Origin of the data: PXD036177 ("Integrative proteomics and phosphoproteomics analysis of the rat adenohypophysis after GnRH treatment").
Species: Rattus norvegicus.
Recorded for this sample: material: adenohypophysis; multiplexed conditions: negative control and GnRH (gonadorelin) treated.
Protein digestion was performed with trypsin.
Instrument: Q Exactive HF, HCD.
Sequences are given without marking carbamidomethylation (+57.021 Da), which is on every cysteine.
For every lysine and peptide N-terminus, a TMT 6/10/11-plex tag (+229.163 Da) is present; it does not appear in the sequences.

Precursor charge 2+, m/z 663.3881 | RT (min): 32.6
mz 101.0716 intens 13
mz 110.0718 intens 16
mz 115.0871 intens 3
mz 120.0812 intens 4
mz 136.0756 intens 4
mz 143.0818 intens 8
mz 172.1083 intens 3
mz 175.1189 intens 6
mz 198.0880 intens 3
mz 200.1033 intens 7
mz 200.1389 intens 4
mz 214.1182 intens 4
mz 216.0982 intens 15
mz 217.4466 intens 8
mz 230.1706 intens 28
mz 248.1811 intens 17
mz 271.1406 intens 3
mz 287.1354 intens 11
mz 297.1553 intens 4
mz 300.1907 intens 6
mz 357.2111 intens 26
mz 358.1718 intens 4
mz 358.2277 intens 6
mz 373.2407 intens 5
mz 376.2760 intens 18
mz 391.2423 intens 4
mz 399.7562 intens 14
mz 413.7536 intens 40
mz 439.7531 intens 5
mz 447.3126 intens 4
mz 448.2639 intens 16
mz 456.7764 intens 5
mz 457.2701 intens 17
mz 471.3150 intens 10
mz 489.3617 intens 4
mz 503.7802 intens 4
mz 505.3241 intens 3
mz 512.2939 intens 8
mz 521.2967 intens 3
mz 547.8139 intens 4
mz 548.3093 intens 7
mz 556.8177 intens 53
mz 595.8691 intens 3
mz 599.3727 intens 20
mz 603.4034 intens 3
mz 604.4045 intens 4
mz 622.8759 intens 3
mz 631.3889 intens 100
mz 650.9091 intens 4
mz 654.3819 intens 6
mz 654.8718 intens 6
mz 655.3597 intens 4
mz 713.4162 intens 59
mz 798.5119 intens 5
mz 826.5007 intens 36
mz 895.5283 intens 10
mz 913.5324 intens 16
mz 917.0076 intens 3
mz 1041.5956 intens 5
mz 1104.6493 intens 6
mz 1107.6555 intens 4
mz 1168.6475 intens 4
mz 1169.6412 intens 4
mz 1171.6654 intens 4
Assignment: GNM(ox)AAFLK
Confidence: 50%
Could also be: none of these - 50%
Fragment assignments:
120.0812,Imm-F
230.1706,tag ion
373.2407,a2
376.2760,y1
489.3617,y2
631.3889,precursor-CH4SO^2
654.3819,precursor-H2O^2
654.8718,precursor-NH3^2